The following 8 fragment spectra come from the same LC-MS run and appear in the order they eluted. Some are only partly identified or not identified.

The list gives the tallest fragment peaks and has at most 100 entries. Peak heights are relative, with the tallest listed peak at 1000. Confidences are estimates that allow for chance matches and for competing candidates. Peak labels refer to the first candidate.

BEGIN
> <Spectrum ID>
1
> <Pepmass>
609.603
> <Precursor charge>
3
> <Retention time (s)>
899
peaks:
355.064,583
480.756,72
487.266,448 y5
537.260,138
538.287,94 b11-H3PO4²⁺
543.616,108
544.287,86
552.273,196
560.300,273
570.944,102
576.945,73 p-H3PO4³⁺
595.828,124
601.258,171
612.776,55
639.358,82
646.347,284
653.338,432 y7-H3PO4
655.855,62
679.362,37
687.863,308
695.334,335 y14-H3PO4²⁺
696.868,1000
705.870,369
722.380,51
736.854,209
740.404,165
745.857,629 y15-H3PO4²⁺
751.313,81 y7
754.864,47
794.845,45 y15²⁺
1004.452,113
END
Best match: THTTALAGRS(ph)PS(ph)PASGR, more likely than not, 80% / THTT(ph)ALAGRSPS(ph)PASGR, less likely, 5%

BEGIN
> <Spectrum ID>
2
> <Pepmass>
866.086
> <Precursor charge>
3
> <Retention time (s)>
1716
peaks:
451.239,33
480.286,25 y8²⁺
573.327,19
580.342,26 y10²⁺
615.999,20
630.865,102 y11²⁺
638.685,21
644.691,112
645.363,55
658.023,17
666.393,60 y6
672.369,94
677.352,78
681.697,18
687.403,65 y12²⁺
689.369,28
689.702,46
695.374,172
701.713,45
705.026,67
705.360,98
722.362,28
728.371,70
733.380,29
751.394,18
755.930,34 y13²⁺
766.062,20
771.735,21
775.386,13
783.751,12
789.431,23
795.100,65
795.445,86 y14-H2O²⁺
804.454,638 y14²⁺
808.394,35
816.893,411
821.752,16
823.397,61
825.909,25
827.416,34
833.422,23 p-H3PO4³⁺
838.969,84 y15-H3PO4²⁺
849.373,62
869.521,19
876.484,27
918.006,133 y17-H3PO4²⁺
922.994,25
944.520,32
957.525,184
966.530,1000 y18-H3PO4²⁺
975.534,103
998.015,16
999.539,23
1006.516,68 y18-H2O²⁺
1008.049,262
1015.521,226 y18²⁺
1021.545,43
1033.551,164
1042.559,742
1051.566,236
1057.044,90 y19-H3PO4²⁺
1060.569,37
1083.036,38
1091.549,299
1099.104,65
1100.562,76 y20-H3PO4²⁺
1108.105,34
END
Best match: GQLST(ph)PTGS(ph)PHLTTVHRPLPPSR, more likely than not, 75% / GQLS(ph)TPTGS(ph)PHLTTVHRPLPPSR, less likely, 10% / GQLST(ph)PT(ph)GSPHLTTVHRPLPPSR, less likely, 10%

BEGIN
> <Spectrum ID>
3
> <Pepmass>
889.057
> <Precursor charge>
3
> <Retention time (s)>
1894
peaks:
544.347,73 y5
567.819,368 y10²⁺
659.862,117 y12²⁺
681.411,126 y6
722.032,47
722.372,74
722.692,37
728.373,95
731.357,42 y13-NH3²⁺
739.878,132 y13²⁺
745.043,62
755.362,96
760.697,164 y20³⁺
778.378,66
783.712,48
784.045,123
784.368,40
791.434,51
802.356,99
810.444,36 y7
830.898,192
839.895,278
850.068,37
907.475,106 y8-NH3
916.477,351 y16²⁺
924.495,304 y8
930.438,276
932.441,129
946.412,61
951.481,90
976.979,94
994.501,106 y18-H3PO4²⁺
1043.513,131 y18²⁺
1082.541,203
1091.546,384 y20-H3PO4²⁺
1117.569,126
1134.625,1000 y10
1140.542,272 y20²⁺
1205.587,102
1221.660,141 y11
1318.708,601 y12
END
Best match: MSS(ph)PPSS(ph)PQKC(cam)PSPINEHNGLIK, more likely than not, 65% / MSS(ph)PPS(ph)SPQKC(cam)PSPINEHNGLIK, less likely, 15% / MS(ph)SPPSS(ph)PQKC(cam)PSPINEHNGLIK, less likely, 15%

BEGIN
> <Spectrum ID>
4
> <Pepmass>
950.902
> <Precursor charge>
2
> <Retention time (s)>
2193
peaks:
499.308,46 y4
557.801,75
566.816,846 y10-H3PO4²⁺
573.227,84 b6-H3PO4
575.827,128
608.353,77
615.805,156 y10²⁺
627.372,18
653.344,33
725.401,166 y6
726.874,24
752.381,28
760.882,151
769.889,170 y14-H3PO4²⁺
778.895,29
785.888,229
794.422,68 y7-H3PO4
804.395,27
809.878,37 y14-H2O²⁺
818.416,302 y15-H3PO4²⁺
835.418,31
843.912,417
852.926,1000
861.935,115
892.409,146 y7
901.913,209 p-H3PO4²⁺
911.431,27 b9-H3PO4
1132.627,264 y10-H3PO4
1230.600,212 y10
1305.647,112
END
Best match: S(ph)PSFGDPQLS(ph)PEARPR, highly likely, 85% / something unlisted, less likely, 15%

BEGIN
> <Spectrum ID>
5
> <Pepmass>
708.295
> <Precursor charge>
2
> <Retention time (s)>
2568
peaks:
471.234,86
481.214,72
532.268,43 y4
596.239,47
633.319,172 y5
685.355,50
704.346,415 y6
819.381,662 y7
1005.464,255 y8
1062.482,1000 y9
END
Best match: S(ph)SVGWDATEDLR, about even, 50% / SS(ph)VGWDATEDLR, about even, 50%

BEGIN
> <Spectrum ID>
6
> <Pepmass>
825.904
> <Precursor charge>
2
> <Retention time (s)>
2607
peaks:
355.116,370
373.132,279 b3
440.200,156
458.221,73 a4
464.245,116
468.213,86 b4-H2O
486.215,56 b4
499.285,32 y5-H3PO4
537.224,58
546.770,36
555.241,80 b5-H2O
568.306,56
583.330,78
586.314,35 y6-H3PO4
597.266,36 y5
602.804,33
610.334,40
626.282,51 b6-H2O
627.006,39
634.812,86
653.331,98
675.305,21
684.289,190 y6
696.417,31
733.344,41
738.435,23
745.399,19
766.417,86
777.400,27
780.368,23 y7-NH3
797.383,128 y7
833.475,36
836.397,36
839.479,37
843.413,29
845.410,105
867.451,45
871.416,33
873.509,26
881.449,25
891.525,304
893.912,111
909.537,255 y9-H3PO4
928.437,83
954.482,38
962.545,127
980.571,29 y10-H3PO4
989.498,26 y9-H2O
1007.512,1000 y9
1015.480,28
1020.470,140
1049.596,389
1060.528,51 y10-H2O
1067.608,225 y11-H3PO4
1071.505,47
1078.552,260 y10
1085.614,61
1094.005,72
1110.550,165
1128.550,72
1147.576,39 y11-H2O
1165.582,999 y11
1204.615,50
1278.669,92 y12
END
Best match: EENISAPLISSS(ph)PVK, more likely than not, 75% / EENISAPLISS(ph)SPVK, less likely, 25%

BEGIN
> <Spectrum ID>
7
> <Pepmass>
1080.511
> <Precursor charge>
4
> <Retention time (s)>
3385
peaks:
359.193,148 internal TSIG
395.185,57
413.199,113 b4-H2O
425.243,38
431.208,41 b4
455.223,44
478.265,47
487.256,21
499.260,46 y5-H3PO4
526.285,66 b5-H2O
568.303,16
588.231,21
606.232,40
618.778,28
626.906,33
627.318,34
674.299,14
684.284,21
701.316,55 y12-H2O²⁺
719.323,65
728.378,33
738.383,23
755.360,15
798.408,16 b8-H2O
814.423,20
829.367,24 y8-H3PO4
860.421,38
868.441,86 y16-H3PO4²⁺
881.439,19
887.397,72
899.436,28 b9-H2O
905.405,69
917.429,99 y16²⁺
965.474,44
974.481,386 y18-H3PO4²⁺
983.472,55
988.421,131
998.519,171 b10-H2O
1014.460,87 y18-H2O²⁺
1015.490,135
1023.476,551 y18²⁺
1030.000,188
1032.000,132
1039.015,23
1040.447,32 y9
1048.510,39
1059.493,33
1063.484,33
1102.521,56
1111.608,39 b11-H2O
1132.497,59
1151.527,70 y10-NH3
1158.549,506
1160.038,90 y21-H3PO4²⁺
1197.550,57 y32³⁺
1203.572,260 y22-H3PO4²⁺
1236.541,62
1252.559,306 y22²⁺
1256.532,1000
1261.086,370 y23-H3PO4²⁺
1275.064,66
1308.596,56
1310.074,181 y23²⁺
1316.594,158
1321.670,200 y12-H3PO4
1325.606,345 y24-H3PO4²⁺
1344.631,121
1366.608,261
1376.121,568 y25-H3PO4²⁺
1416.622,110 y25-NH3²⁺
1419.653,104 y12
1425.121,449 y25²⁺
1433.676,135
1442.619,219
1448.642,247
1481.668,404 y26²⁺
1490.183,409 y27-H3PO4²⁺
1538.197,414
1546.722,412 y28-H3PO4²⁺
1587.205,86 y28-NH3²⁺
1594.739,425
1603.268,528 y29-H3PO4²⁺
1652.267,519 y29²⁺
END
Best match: IETSIGQSTVIIDLTEDSNEQPDSLVDHNKLNSEAS(ph)PSR, more likely than not, 75% / IETSIGQSTVIIDLTEDSNEQPDSLVDHNKLNS(ph)EASPSR, less likely, 5% / IETSIGQSTVIIDLTEDSNEQPDSLVDHNKLNSEASPS(ph)R, less likely, 5%

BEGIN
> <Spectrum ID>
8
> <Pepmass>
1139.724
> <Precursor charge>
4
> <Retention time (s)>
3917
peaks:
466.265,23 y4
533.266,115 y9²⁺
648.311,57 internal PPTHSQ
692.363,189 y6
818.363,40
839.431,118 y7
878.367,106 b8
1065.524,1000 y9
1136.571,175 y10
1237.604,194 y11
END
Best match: DDPPTHSQPDS(ph)DDEAEEIQWSDDENTATLTAPEFPEFATK, less likely, 20% / DDPPTHSQPDSDDEAEEIQWS(ph)DDENTATLTAPEFPEFATK, less likely, 20% / DDPPTHSQPDSDDEAEEIQWSDDENT(ph)ATLTAPEFPEFATK, less likely, 10% / DDPPTHSQPDSDDEAEEIQWSDDENTAT(ph)LTAPEFPEFATK, less likely, 5% / something unlisted, about even, 45%

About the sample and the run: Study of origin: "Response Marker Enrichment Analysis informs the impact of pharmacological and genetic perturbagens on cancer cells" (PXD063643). Organism of origin: Homo sapiens. The sample: strain: P31/FUJ; material: acute myeloid leukaemia cell line cells; health: acute myeloid leukaemia; treatment: cytarabine; dose: 2 µM; time: 24 h; extract: phosphopeptide enrichment (TiO2). Digestion enzyme: trypsin. Spectra were acquired on Q Exactive.